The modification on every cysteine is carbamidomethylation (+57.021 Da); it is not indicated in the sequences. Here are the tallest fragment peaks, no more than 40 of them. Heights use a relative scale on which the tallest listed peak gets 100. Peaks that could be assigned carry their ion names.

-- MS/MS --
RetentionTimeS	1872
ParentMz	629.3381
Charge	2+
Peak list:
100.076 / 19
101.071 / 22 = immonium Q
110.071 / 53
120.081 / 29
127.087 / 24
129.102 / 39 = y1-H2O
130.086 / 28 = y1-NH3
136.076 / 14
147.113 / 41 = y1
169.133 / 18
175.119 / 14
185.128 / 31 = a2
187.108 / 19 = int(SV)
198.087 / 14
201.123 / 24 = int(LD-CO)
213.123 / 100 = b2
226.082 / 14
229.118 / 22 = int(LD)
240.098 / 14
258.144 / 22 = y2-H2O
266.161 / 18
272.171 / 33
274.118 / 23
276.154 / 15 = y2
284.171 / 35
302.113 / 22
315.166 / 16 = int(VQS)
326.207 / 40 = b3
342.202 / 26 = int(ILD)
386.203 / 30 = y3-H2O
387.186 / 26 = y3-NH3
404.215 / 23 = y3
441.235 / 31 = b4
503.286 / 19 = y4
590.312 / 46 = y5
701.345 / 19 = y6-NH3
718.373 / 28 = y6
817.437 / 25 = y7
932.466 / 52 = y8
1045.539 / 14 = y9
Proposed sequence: [+42.0106]-GILDVQSVQEK (prob. 99%)
Modifications: acetylation on the N-terminus
Calculated mass: 1256.6612 Da
Matched intensity: 69%
From protein: Small VCP/p97-interacting protein (SVIP, Q8NHG7)
Organism: Homo sapiens
Neutral mass: 1256.662 Da
Order taken from the database: G1-I2

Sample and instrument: The sample was prepared from Homo sapiens. Conditions of this sample: run type: fraction series; material: post-mortem brain tissue; clinical group: dementia; fraction: ERLIC fraction 12. Protein digestion was performed with trypsin. Tandem mass spectra were obtained by HCD.